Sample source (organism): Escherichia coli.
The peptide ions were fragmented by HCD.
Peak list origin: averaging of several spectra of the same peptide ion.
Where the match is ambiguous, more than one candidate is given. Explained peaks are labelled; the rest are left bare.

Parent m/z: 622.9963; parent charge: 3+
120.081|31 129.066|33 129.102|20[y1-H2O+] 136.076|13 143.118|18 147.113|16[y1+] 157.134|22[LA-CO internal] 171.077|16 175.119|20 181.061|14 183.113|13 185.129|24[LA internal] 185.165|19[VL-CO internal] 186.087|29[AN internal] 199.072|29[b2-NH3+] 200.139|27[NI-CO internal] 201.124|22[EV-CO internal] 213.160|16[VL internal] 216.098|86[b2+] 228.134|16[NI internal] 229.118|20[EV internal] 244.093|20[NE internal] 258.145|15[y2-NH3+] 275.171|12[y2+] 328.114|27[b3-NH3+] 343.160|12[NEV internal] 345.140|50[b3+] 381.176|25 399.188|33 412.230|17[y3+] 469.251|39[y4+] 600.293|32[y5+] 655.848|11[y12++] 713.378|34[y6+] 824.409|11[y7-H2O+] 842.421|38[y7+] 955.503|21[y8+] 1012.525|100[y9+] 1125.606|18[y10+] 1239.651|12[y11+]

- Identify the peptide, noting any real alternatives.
  TNEVLANIGLELMGHQK
Posterior probability: 0.99

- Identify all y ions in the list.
  y1, y2, y3, y4, y5, y6, y7, y8, y9, y10, y11 and y12.